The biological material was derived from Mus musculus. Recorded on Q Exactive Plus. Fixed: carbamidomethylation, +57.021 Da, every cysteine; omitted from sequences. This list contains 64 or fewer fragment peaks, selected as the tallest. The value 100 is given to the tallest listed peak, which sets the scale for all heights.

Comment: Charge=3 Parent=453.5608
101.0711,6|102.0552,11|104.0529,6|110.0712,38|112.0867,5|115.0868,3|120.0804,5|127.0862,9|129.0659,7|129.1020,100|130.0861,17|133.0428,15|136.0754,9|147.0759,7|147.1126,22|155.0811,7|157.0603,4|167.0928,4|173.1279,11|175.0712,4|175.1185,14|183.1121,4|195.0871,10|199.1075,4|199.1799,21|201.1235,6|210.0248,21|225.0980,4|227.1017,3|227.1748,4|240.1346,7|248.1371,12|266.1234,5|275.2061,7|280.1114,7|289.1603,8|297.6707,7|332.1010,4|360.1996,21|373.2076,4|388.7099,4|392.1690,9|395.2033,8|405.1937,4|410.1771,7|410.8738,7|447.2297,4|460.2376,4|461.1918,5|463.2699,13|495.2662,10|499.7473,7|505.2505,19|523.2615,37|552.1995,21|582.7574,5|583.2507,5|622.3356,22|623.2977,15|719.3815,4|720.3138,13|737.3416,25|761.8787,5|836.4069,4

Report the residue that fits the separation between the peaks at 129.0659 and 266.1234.
The residue mass of histidine (H) is 137.0589, which matches the gap of 137.0575.

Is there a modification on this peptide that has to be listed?
No modification to report.

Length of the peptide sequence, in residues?
Residues: 13.

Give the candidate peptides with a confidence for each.
- AGHGSLVNCGMKK - 99%

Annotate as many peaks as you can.
129.10 [y1-H2O+], 110.07 [imm H], 523.26 [b6+], 737.34 [y6+], 147.11 [y1+], 622.34 [b7+], 505.25 [b6-H2O+], 130.09 [y1-NH3+], 623.30 [y5+], 133.04 [imm C(cam)], 720.31 [y6-NH3+], 463.27 [y4+], 495.27 [a6+], 392.17 [b5-H2O+], 395.20 [internal HGSL], 129.07 [b2+], 275.21 [y2+], 410.87 [y11+++], 410.18 [b5+], 101.07 [a2+], 104.05 [imm M], 266.12 [b3+], 836.41 [y7+], 332.10 [internal NCG]